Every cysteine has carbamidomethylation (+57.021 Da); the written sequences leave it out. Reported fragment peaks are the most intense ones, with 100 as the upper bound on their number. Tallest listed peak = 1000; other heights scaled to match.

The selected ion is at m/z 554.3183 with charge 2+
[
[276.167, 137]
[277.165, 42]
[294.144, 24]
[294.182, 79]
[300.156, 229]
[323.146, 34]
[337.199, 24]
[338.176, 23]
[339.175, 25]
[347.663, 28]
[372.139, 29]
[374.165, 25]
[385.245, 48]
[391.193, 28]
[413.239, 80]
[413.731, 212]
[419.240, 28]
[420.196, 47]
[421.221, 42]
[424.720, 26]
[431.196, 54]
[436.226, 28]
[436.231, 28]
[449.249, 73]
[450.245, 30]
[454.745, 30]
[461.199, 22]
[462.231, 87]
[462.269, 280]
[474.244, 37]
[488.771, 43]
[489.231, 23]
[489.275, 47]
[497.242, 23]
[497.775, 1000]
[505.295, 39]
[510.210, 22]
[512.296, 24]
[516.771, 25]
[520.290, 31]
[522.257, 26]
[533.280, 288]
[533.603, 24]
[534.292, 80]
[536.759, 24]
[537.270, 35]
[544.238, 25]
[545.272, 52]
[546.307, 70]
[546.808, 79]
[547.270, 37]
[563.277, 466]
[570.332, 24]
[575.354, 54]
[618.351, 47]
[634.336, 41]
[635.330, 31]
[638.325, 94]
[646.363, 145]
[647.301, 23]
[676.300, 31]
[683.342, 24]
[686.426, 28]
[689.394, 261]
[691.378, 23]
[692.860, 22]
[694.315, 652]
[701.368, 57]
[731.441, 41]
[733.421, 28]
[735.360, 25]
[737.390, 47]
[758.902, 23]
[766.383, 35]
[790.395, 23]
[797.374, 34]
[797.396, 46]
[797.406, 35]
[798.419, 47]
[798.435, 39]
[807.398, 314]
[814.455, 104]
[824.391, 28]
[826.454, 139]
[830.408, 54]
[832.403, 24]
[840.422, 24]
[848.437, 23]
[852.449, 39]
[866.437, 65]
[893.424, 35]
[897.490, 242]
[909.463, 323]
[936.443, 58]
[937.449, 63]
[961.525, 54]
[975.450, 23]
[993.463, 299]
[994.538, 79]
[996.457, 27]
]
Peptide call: IPAHNIPAFK, probability 99%
Modified residues: none; Precursor mass error: -1.5 ppm; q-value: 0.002; Precursor neutral mass: 1106.622 Da; Order not fixed by the main ion series: P7-A8
Fragment matches:
* 294.18 = y2
* 323.15 = AHN internal
* 413.73 = y7++
* 419.24 = b4
* 420.20 = PAHN internal
* 436.23 = AHNI internal
* 449.25 = y8++
* 462.27 = y4
* 497.78 = y9++
* 533.28 = b5
* 575.35 = y5
* 646.36 = b6
* 689.39 = y6
* 814.46 = b8
* 826.45 = y7
* 897.49 = y8
* 961.53 = b9
* 994.54 = y9

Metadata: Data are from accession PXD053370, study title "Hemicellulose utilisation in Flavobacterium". Taxonomy: Flavobacterium sp. F52. Experimental condition: material: whole cells; medium: minimal A medium with glucose. The sample was digested using trypsin. Measurements were performed with Orbitrap Fusion as the instrument.